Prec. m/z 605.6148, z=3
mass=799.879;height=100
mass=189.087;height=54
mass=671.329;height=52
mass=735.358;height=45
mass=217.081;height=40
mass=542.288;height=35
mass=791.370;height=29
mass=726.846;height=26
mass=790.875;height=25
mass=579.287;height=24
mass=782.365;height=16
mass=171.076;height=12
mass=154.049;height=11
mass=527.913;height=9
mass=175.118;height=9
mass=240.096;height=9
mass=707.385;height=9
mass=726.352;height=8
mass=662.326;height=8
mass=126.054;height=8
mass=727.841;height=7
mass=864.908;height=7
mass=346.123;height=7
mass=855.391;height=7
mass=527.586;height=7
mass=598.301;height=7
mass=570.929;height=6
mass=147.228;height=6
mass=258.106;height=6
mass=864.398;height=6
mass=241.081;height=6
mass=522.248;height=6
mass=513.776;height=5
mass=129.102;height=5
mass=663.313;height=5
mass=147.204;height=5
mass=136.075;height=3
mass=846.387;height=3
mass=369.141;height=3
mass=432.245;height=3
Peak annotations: Y immonium = 136.075; y1 = 175.118; a2 = 189.087; b2 = 217.081; int EQ-H2O = 240.096; int EQ = 258.106; b3 = 346.123; y7(2+) = 432.245; y8(2+) = 513.776; y9(2+) = 542.288; y5 = 579.287; y11-H2O(2+) = 662.326; y11(2+) = 671.329; y6 = 707.385; y12-H2O(2+) = 726.352; y12-NH3(2+) = 726.846; y12(2+) = 735.358; y13-H2O(2+) = 790.875; y13-NH3(2+) = 791.370; y13(2+) = 799.879; y14-H2O(2+) = 855.391; y14(2+) = 864.398
Call: SEEQEEGYRKPSYGR
Assignment confidence: secure, 99%
Modifications: none
Monoisotopic mass: 1813.8231 Da
Mass error: -0.3 ppm
Share of listed intensity explained: 80%
Protein match: Uncharacterized protein At5g39570 (At5g39570, Q9FKA5)
Precursor neutral mass: 1813.823 Da

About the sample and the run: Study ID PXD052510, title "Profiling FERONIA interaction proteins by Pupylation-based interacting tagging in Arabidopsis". The specimen is from Arabidopsis thaliana. Experimental condition: strain: Col-0; extract: anti-FLAG immunoprecipitation of pupylated proteins. The digest was prepared with trypsin. Which instrument and fragmentation? Orbitrap Fusion Lumos and HCD.